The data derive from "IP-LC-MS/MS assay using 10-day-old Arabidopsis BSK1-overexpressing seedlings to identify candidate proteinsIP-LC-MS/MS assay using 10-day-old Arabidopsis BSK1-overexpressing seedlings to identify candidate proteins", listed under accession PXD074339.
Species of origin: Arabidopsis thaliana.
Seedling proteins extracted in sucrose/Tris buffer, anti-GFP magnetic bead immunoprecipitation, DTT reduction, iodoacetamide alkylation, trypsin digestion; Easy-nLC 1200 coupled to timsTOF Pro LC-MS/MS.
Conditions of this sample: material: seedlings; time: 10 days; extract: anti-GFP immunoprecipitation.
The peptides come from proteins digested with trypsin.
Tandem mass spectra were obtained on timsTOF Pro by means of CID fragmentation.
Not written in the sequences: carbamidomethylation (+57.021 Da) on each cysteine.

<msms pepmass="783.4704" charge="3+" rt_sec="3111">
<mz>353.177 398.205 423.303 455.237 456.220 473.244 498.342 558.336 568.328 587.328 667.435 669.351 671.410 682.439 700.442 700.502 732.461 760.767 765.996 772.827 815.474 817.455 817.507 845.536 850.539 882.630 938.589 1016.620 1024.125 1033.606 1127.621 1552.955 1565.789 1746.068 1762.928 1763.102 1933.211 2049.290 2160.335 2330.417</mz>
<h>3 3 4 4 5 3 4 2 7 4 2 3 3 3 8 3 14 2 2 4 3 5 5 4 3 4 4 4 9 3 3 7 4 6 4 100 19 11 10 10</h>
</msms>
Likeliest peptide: TSLNGIPLLVLGNKIDKPGALSK
Confidence: 0.90
Elemental formula: C106H186N28O31
Mass error: +2.3 ppm
Backbone bonds with an ion: 8 of 22
Measured neutral mass: 2347.389 Da
Residues the ladder does not order: T1-S2, P7-L8, L9-I15, K17-K23
Assigned peaks: 700.442 = y7; 815.474 = y8; 1552.955 = y15; 1763.102 = y17; 938.589 = y18^2; 1933.211 = y19; 1024.125 = y20^2; 2160.335 = y21; 473.244 = b5; 682.439 = y7-H2O; 1746.068 = y17-NH3; 398.205 = b4-H2O; 455.237 = b5-H2O; 456.220 = b5-NH3; 423.303 = int. PLLV